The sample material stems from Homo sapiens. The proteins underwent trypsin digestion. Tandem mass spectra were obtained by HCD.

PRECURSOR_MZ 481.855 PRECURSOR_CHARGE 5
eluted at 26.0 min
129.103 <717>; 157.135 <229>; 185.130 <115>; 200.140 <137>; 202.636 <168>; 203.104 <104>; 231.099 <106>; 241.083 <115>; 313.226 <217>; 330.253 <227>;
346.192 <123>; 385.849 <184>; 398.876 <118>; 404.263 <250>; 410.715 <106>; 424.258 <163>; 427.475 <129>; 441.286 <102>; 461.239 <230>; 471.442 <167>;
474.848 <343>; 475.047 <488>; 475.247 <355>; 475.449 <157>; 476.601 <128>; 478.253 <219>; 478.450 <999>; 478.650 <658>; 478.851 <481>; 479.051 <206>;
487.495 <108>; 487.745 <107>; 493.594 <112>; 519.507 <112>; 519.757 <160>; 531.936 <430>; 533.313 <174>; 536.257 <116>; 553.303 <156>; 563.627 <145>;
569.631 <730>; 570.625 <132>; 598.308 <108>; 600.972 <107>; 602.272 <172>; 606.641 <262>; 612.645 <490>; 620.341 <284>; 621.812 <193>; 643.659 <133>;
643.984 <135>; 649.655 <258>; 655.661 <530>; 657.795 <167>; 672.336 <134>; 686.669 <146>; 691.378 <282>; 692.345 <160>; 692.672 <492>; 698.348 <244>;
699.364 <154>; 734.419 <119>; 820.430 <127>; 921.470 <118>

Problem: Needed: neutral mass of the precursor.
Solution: 2404.239 Da, from (m/z − 1.00728) × 5.

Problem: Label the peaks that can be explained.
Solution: 404.26 -> y3 +TRK, 202.64 -> y3^2, 533.31 -> y4 +E, 620.34 -> y5 +S, 691.38 -> y6 +A, 346.19 -> y6^2, 820.43 -> y7 +E, 410.72 -> y7^2, 921.47 -> y8 +T, 461.24 -> y8^2, 493.59 -> y13^3, 531.94 -> y14^3 +D, 569.63 -> y15^3 +I, 612.65 -> y16^3 +E, 655.66 -> y17^3 +E, 698.35 -> y18^3 +Q, 200.14 -> b2 +KA, 313.23 -> b3 +L, 441.29 -> b4 +Q, 129.10 -> y1-H2O, 424.26 -> b4-NH3, 553.30 -> b5-NH3, 598.31 -> b10-NH3^2, 478.25 -> prec-H2O^5, 478.45 -> prec-NH3^5, 157.14 -> internal-AL-CO, 185.13 -> internal-AL, 203.10 -> internal-TE-CO, 231.10 -> internal-TE, 478.65 -> prec-NH3^5 isotope, 478.85 -> prec-NH3^5 2nd isotope, 479.05 -> prec-NH3^5 3rd isotope

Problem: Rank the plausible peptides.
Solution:
- KALQEEIDRESGKTEASETRK - confident

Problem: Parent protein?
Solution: Lysine-rich nucleolar protein 1 (KNOP1, Q1ED39), residues 333 to 353.